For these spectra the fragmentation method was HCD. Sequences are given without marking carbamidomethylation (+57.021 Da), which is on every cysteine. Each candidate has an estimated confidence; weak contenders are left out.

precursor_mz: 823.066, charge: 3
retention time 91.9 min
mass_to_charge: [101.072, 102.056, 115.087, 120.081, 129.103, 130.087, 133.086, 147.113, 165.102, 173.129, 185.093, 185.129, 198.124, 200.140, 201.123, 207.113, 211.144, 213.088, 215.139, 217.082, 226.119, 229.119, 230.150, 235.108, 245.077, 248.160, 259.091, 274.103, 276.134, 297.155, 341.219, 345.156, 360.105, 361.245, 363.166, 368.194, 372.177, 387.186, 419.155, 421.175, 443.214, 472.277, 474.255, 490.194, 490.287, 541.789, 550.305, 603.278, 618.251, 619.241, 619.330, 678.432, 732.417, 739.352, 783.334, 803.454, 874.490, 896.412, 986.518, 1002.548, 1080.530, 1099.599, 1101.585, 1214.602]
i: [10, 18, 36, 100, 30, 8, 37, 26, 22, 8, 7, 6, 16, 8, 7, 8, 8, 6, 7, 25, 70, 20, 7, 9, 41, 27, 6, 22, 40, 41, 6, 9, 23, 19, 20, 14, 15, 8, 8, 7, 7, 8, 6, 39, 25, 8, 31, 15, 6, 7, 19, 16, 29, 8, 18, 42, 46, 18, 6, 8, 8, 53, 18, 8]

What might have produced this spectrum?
{"FQSFSDALIDEDPQAALEELTK": "99%"}

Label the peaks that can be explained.
101.072 immonium Q, 102.056 immonium E, 120.081 immonium F, 129.103 y1-H2O, 130.087 y1-NH3, 147.113 y1, 185.093 internal DP-CO, 185.129 internal AL, 198.124 internal PQ-CO, 201.123 internal ID-CO, 207.113 internal SF-CO, 213.088 internal DP, 215.139 internal LT, 217.082 internal DE-CO, 226.119 internal PQ, 229.119 internal ID, 230.150 y2-H2O, 235.108 internal SF, 245.077 internal DE, 248.160 y2, 259.091 internal EE, 274.103 internal SDA, 276.134 b2, 297.155 internal PQA, 345.156 b3-H2O, 360.105 internal DED, 361.245 y3, 363.166 b3, 368.194 internal PQAA, 372.177 internal LEE, 387.186 internal SDAL, 421.175 internal FSDA, 443.214 internal ALEE, 472.277 y4-H2O, 490.287 y4, 541.789 y10-NH3++, 550.305 y10++, 619.330 y5, 732.417 y6, 783.334 b7, 803.454 y7, 874.490 y8, 896.412 b8, 1002.548 y9, 1099.599 y10

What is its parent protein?
Protein SGT1 homolog (SUGT1, Q9Y2Z0), residues 15 to 36.

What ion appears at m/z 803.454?
Assignment for m/z 803.454: y7, i.e. the last 7 residues (ALEELTK), charge 1+.

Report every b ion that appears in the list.
b2, b3, b7 and b8.

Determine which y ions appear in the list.
y1, y2, y3, y4, y5, y6, y7, y8, y9 and y10.